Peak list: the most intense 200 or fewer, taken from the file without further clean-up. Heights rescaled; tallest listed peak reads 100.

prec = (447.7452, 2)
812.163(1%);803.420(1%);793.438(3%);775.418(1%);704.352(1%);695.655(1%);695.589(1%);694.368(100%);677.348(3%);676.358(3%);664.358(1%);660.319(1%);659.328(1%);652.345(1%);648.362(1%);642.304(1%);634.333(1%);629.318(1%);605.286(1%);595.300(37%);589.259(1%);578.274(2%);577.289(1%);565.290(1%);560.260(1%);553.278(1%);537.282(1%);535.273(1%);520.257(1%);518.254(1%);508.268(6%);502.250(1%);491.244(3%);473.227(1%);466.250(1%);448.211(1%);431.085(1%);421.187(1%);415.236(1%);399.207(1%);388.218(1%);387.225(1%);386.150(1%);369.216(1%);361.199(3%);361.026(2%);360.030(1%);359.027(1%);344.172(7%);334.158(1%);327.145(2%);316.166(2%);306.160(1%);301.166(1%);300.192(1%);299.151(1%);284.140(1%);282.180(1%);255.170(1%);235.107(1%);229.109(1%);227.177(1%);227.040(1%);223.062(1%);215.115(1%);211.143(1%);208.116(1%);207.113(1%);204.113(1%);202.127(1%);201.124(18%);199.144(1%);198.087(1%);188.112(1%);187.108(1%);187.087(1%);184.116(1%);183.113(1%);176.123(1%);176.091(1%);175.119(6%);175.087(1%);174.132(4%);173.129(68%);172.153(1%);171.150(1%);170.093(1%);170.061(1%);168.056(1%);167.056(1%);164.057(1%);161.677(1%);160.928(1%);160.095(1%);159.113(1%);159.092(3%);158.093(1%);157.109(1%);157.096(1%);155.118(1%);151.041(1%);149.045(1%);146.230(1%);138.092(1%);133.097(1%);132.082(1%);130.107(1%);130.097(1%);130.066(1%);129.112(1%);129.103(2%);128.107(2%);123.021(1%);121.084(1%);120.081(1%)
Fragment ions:
694.368  y5+
173.129  a2+
595.300  y4+
201.124  b2+
344.172  y2-NH3+
508.268  y3+
175.119  y1+
174.132  a2+ M+1
793.438  y6+
491.244  y3-NH3+
677.348  y5-NH3+
159.092  immonium W
676.358  y5-H2O+
361.199  y2+
578.274  y4-NH3+
171.150  int(VV-CO)
202.127  b2+ M+1
120.081  immonium F
187.108  int(VS)
158.093  y1-NH3+
334.158  int(FW)
306.160  int(FW-CO)
300.192  b3+
520.257  int(VSFW)
159.113  int(VS-CO)
421.187  int(SFW)
577.289  y4-H2O+
183.113  b2-H2O+
199.144  int(VV)
207.113  int(SF-CO)
235.107  int(SF)
176.123  y1+ M+1
282.180  b3-H2O+
157.109  y1-H2O+
160.095  immonium W M+1
369.216  b4-H2O+
388.218  y6-H2O++
172.153  int(VV-CO) M+1
387.225  b4+
188.112  int(VS) M+1
208.116  int(SF-CO) M+1
121.084  immonium F M+1
184.116  b2-H2O+ M+1
Possible identities:
1) TVVSFWR (prob. 0.99)
Modified residues: none | Chemical formula: C43H63N11O10 | Calculated mass: 893.4759 Da | Precursor mass error: -0.1 ppm | Intensity explained: 94% | Cleavages seen: 6 of 6 | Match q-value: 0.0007 | Order not fixed by the main ion series: none

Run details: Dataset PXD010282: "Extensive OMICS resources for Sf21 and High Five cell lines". Organisms in this study: Spodoptera frugiperda and Trichoplusia ni. Sample details: strain: High Five; material: cells; extract: tryptic peptides, high pH reversed-phase prefractionated; method: MaxQuant Andromeda peak list, HCD FTMS. The digesting enzyme was trypsin. Fragment m/z values are singly charged equivalents where a charge could be assigned, and as recorded otherwise.